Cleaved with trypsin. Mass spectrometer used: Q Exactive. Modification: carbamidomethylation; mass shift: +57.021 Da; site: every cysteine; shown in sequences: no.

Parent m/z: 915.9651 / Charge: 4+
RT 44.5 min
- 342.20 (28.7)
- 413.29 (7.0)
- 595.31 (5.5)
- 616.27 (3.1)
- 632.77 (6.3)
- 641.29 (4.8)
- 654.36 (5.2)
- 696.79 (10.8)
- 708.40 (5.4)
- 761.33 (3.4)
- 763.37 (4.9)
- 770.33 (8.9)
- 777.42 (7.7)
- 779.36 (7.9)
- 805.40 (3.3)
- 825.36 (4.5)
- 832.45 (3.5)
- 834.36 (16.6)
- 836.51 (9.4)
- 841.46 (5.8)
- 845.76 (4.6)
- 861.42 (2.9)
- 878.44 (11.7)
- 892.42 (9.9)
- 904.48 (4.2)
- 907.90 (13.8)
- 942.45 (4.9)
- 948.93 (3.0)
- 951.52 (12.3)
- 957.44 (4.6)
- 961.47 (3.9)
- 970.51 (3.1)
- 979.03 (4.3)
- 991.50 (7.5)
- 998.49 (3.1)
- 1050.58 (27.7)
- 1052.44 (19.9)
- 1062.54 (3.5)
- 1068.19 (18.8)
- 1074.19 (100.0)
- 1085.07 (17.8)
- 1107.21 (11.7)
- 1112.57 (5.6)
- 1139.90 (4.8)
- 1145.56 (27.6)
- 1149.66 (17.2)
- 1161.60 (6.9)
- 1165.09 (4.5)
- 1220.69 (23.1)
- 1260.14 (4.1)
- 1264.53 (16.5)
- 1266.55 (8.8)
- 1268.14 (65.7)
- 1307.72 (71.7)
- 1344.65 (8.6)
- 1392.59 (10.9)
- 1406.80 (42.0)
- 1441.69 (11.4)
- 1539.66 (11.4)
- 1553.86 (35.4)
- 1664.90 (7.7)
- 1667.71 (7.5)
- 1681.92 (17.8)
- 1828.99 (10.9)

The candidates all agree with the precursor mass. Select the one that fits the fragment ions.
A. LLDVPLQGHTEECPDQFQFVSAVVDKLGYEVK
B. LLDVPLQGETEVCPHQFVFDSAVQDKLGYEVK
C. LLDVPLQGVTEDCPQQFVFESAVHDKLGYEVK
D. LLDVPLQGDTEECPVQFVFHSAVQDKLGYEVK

Candidate A, LLDVPLQGHTEECPDQFQFVSAVVDKLGYEVK.

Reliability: 99%
Marked peaks: 595.31: y5 | 708.40: y6 | 951.52: y8 | 1050.58: y9 | 1149.66: y10 | 1220.69: y11 | 1307.72: y12 | 654.36: y12^2+ | 1406.80: y13 | 1553.86: y14 | 1681.92: y15 | 841.46: y15^2+ | 1828.99: y16 | 979.03: y17^2+ | 1085.07: y19^2+ | 1165.09: y20^2+ | 1344.65: y23^2+ | 942.45: y24^3+ | 1441.69: y25^2+ | 961.47: y25^3+ | 1074.19: y28^3+ | 1107.21: y29^3+ | 1145.56: y30^3+ | 342.20: b3 | 1664.90: y15-17 | 832.45: y15-18^2+ | 970.51: y17-17^2+